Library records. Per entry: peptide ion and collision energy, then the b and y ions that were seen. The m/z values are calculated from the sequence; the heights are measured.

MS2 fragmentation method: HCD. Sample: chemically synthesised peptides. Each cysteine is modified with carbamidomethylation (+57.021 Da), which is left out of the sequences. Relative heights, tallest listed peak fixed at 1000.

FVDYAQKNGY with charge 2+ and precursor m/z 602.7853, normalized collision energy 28
182.081(134) (y1)
239.103(116) (y2)
247.144(641) (b2)
340.672(5) (y6++)
353.146(38) (y3)
362.171(606) (b3)
422.203(10) (y7++)
479.717(8) (y8++)
481.241(414) (y4)
483.738(7) (b8++)
512.248(30) (b9++)
525.234(50) (b4)
529.251(22) (y9++)
596.271(56) (b5)
609.299(240) (y5)
680.336(457) (y6)
724.330(35) (b6)
843.400(282) (y7)
852.425(15) (b7)
958.427(1000) (y8)
966.468(54) (b8)
1023.489(49) (b9)
1057.495(86) (y9)

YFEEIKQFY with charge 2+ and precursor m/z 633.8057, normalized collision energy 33
182.081(850) (y1)
311.139(1000) (b2)
329.150(340) (y2)
414.219(36) (y6++)
440.182(414) (b3)
457.208(152) (y3)
469.735(28) (b7++)
569.224(436) (b4)
585.303(888) (y4)
682.308(151) (b5)
698.387(378) (y5)
810.403(137) (b6)
827.430(282) (y6)
938.462(545) (b7)
956.472(503) (y7)
1085.530(79) (b8)
1103.541(103) (y8)

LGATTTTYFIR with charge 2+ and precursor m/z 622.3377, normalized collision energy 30
171.113(823) (b2)
175.119(175) (y1)
242.150(407) (b3)
288.203(86) (y2)
343.198(169) (b4)
400.719(8) (y6++)
435.271(209) (y3)
444.245(34) (b5)
451.243(19) (y7++)
501.766(29) (y8++)
537.285(7) (y9++)
598.335(306) (y4)
699.382(561) (y5)
800.430(898) (y6)
901.478(1000) (y7)
1002.525(629) (y8)
1073.563(208) (y9)
1130.584(492) (y10)

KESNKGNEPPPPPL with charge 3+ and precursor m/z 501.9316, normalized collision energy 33
132.102(50) (y1)
173.092(2) (b3++)
229.155(455) (y2)
258.145(10) (b2)
326.207(153) (y3)
345.177(7) (b3)
379.693(7) (b7++)
423.260(16) (y4)
444.215(344) (b8++)
459.220(10) (b4)
492.741(1000) (b9++)
520.313(3) (y5)
541.267(537) (b10++)
587.315(4) (b5)
589.794(208) (b11++)
617.366(3) (y6)
638.320(48) (b12++)
758.379(9) (b7)
984.474(21) (b9)
1081.527(15) (b10)

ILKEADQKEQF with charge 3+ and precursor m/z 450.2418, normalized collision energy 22
166.086(320) (y1)
227.175(183) (b2)
242.660(1) (b4++)
278.179(11) (b5++)
294.145(23) (y2)
335.692(103) (b6++)
340.174(20) (y5++)
355.270(6) (b3)
397.688(10) (y6++)
399.721(22) (b7++)
423.187(7) (y3)
463.769(13) (b8++)
484.313(11) (b4)
497.727(3) (y8++)
528.290(47) (b9++)
551.282(68) (y4)
555.350(22) (b5)
561.775(822) (y9++)
592.320(245) (b10++)
618.317(1000) (y10++)
670.377(35) (b6)
679.341(52) (y5)
794.368(12) (y6)
798.436(11) (b7)
865.405(11) (y7)
926.531(2) (b8)
994.448(27) (y8)
1055.573(2) (b9)

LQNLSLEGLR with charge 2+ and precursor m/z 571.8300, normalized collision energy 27
175.119(42) (y1)
242.150(550) (b2)
288.203(10) (y2)
294.179(2) (y5++)
337.695(2) (y6++)
345.224(116) (y3)
356.193(252) (b3)
394.237(4) (y7++)
469.277(67) (b4)
474.267(126) (y4)
515.288(64) (y9++)
556.309(17) (b5)
587.351(156) (y5)
669.393(5) (b6)
674.383(573) (y6)
787.467(203) (y7)
798.436(7) (b7)
855.457(3) (b8)
901.510(1000) (y8)
968.541(2) (b9)
1029.569(23) (y9)

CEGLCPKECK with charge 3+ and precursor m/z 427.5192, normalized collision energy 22
147.113(12) (y1)
290.081(106) (b2)
307.143(64) (y2)
331.171(44) (y5++)
347.102(22) (b3)
411.186(183) (y6++)
423.186(4) (b7++)
436.186(11) (y3)
460.186(22) (b4)
467.728(58) (y7++)
487.707(27) (b8++)
496.239(1000) (y8++)
560.760(220) (y9++)
564.281(7) (y4)
567.722(13) (b9++)
620.217(9) (b5)
661.334(91) (y5)
821.364(20) (y6)
845.364(5) (b7)
974.407(2) (b8)

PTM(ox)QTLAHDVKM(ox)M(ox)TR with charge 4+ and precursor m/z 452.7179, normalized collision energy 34
175.119(372) (y1)
199.108(344) (b2)
212.105(215) (y3++)
276.167(188) (y2)
285.622(39) (y4++)
346.143(217) (b3)
349.670(145) (y5++)
350.500(85) (y8+++)
399.204(275) (y6++)
423.202(311) (y3)
448.718(90) (b8++)
456.717(194) (y7++)
474.202(320) (b4)
488.243(84) (y12+++)
506.232(1000) (b9++)
525.247(529) (y8++)
545.251(34) (b14+++)
555.766(46) (b10++)
560.766(344) (y9++)
570.237(233) (y4)
575.249(427) (b5)
617.308(233) (y10++)
667.831(312) (y11++)
688.333(132) (b6)
698.332(177) (y5)
731.861(129) (y12++)
759.371(54) (b7)
797.401(124) (y6)
805.378(42) (y13++)
896.429(38) (b8)
912.428(192) (y7)